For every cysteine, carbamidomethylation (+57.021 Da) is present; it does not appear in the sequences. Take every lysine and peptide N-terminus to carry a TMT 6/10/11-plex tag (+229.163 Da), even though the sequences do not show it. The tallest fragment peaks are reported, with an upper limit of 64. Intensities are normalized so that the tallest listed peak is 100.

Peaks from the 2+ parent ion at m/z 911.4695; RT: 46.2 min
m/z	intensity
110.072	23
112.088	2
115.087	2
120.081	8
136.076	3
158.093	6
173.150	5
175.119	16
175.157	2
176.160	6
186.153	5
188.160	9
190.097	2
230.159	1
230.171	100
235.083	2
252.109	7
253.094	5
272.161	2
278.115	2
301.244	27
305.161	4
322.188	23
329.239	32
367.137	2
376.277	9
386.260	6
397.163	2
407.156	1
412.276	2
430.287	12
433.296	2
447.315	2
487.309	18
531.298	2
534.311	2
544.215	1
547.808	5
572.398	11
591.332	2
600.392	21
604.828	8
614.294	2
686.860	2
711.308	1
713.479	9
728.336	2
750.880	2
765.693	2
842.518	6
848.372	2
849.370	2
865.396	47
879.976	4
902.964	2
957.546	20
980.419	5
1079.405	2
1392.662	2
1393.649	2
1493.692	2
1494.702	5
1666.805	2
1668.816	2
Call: VTGLLEN[Deamidated]HNYEFR - 0.99
Mods: deamidation on N7
Formula: C79[13C]4H125N20[15N]O25
Protein's organism: Mus musculus
Order not shown by the fragments: Y10-E11
Peak annotations: imm(H) at 110.072, imm(R-NH3) at 112.088, imm(F) at 120.081, imm(Y) at 136.076, y1-NH3 at 158.093, y1 at 175.119, whole tag at 230.171, int. HN at 252.109, int. N[Deamidated]H at 253.094, int. TGL at 272.161, int. NY at 278.115, a1 at 301.244, y2-NH3 at 305.161, y2 at 322.188, b1 at 329.239, int. N[Deamidated]HN at 367.137, int. NYE at 407.156, b2-H2O at 412.276, b2 at 430.287, b3 at 487.309, int. HNYE at 544.215, b8²⁺ at 547.808, a4 at 572.398, b4 at 600.392, b9²⁺ at 604.828, y4 at 614.294, y5-NH3 at 711.308, b5 at 713.479, y5 at 728.336, b11²⁺ at 750.880, b6 at 842.518, y6-NH3 at 848.372, y6 at 865.396, parent-NH3²⁺ at 902.964, b7 at 957.546, y7 at 980.419, y11 at 1392.662, y12 at 1493.692

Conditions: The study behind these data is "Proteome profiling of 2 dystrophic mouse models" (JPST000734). The sample is from Mus musculus. Sample details: strain: C57BL/6 background; material: tibialis anterior muscle; health: mixed: healthy and Duchenne muscular dystrophy models; time: 16 weeks of age; multiplexed genotypes: wild type, mdx, mdx52 (3 mice each); fraction: IEF fraction 56. Proteins were proteolysed with trypsin. MS/MS on Q Exactive, fragmentation by HCD.